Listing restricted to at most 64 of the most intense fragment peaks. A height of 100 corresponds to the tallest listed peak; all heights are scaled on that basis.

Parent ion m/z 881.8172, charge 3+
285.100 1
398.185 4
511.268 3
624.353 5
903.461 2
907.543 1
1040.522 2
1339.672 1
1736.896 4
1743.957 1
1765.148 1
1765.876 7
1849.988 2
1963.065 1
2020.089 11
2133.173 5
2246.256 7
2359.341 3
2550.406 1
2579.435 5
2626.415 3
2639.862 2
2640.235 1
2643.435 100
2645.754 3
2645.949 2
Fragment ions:
m/z 903.461: y8
m/z 1040.522: y9 +H
m/z 1339.672: y12 +GEL
m/z 1736.896: y16
m/z 1849.988: y17 +L
m/z 1963.065: y18 +L
m/z 2020.089: y19 +G
m/z 2133.173: y20 +L
m/z 2246.256: y21 +L
m/z 2359.341: y22 +I
m/z 285.100: b2 +M[+15.9949]H
m/z 398.185: b3 +I
m/z 511.268: b4 +L
m/z 624.353: b5 +L
m/z 907.543: b8 +GLL
m/z 2643.435: p
Match: M[+15.9949]HILLGLLGLQVGELHGNLSQTQR (90%)
Modifications: oxidation on M1 | Error: -1.1 ppm | Cleavages seen: 10 of 23 | From protein: Probable ATP-dependent RNA helicase DDX27 (Ddx27, Q921N6) | Residues: 445-468 | Order taken from the database: M1-H2, G9-V12, G13-L15, G17-R24

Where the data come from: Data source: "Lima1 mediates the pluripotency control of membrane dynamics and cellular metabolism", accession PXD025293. The sample material stems from Mus musculus. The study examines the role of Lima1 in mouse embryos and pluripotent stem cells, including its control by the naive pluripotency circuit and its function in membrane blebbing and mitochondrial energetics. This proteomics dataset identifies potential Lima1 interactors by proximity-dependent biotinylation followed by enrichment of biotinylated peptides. The sample: treatment: proximity-dependent biotinylation of Lima1 interactors; extract: anti-biotin antibody enrichment of biotinylated peptides. Protease used: trypsin. Measurements were performed with timsTOF Pro as the instrument. Multiply charged fragments may be listed at their singly charged m/z, since the data were charge-deconvoluted.